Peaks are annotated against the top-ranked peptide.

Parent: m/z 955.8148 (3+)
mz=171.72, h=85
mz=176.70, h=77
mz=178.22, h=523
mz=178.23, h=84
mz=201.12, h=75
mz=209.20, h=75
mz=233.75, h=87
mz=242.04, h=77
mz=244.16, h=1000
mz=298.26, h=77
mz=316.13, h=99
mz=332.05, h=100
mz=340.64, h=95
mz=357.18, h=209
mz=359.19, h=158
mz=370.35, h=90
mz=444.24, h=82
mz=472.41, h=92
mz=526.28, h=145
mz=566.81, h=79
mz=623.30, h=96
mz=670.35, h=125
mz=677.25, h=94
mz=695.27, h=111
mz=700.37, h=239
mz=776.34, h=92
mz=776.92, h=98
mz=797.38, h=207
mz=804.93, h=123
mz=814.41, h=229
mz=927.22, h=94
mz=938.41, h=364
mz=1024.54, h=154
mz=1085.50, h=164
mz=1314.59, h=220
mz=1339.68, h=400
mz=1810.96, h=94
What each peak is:
y2 +PK: 244.16
y3 +D: 359.19
y5 +TY: 623.30
y7 +WE: 938.41
y8 +F: 1085.50
y11 +GAT: 1314.59
b4: 357.18
b7 +PVF: 700.37
b8 +N: 814.41
b10 +PL: 1024.54
b13 +SLD: 1339.68
b8-NH3: 797.38
int. LS: 201.12
int. WE: 316.13
int. PLSLD: 526.28
Best candidate: AGIDPVFNPLSLDIVGATFWETYDPK (90%)
Modified residues: none | Explained intensity: 61% | Cleavages seen: 11 of 25 | Measured neutral mass: 2864.423 Da | Order not fixed by the main ion series: A1-D4, P5-F7, P9-L10, S11-D13, I14-V15, G16-T18, W20-E21, T22-Y23, P25-K26

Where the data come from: Sample origin: Mycolicibacterium smegmatis. Sample conditions: material: cells; genotype: ApeB-FLAG; treatment: anhydrotetracycline induction; dose: 10 ng/mL anhydrotetracycline; time: stationary phase (24 h); medium: Middlebrook 7H9 with 0.2% glycerol and 0.05% Tween 80; extract: anti-FLAG immunoprecipitation eluate. For digestion, trypsin was used. Instrument: Orbitrap Fusion Lumos; fragmentation: HCD.